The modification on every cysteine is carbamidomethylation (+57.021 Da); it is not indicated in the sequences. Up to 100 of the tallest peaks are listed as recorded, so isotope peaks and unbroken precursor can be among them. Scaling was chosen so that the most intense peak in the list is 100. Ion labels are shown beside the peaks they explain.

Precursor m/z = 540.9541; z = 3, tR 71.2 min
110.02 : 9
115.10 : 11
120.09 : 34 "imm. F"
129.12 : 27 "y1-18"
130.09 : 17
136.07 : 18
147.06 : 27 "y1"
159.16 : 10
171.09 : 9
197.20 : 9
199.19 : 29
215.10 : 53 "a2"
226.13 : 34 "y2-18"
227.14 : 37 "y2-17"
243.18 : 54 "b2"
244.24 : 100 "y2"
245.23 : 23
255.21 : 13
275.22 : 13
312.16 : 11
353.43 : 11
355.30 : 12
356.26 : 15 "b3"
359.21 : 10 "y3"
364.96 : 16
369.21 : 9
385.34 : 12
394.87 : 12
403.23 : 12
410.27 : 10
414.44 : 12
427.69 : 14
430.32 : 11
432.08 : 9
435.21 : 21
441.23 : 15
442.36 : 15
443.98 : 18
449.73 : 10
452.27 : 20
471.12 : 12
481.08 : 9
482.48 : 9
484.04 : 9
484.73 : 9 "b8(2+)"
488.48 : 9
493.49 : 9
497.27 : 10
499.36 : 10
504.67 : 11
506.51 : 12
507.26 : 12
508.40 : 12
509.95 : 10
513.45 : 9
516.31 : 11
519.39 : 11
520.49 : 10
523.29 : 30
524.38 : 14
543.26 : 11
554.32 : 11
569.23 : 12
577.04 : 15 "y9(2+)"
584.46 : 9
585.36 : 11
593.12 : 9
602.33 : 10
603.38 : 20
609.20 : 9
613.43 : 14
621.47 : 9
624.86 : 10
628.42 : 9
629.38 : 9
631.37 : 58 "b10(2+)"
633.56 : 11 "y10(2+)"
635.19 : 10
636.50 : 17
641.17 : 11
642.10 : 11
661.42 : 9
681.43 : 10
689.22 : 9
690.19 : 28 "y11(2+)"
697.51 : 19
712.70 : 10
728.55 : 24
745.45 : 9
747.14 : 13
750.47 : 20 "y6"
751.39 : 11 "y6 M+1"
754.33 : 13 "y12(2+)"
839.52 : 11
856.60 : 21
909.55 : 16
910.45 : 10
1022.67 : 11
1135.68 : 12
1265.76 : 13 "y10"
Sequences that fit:
* LELLCNKPFFDPK (confident, 99%)
PTMs: only the fixed ones
Mass error: +1.4 ppm
Share of listed intensity explained: 36%
Cleavages seen: 9 of 12
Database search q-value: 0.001
Protein match: WD40 repeat-containing protein SMU1 (TGME49_290850, A0A125YRT3)
Organism: Toxoplasma gondii
Order taken from the database: C5-K7

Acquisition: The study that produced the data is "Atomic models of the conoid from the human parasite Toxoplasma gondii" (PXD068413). The sample analysed here came from Toxoplasma gondii. Enzymatic digestion was performed using trypsin. Instrument for these spectra: Orbitrap Eclipse. Expect fragment mass errors of up to 0.5 m/z.